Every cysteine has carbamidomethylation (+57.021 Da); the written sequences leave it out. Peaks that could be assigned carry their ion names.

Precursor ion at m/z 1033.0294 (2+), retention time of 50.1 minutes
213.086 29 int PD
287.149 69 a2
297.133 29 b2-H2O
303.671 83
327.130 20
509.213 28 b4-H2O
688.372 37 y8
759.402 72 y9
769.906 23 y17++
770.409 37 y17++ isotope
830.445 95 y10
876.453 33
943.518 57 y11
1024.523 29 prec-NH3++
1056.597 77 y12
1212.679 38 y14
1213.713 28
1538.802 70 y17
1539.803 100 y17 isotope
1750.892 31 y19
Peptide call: QWPDPNDGVLLAAGSGALGAR [90%]
Modified residues: none
Error: +2.6 ppm
Explained intensity: 83%
Measured neutral mass: 2064.044 Da
Residues whose order the peaks leave open: Q1-W2, P3-D4, P5-D7, G8-V9, G14-R21

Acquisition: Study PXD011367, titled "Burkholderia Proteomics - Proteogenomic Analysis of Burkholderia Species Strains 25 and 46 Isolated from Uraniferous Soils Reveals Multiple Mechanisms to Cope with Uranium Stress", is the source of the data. Sample from Burkholderia sp. H5.7(2011). Sample conditions: strain: SRS-46; genome: SAMN08567954; material: cells; treatment: uranyl nitrate; dose: 1000 µM uranium; time: 1 day; medium: 4 M medium with 0.04% yeast extract. Proteolysis: trypsin. MS used: Q Exactive.